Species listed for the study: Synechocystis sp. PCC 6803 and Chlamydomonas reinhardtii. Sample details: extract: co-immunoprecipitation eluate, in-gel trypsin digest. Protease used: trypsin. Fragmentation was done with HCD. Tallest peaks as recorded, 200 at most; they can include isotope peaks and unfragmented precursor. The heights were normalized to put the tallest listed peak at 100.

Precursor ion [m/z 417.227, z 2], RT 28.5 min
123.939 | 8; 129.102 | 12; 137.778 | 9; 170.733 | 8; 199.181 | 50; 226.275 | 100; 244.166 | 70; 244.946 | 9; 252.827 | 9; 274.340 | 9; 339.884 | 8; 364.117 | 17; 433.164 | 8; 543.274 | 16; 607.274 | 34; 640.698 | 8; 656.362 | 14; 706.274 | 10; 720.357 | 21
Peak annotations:
244.166  y2
607.274  y5
720.357  y6
129.102  y1-H2O
543.274  y5-CH4SO
656.362  y6-CH4SO
199.181  a2
364.117  int(TM(ox)D)
Best candidate: LLTM(ox)DPK - good, 95%
Modifications: oxidation on M4
Calculated mass: 832.4364 Da
Cleavages seen: 3 of 6
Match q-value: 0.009
Species: Chlamydomonas reinhardtii
Residues the ladder does not order: T3-D5, P6-K7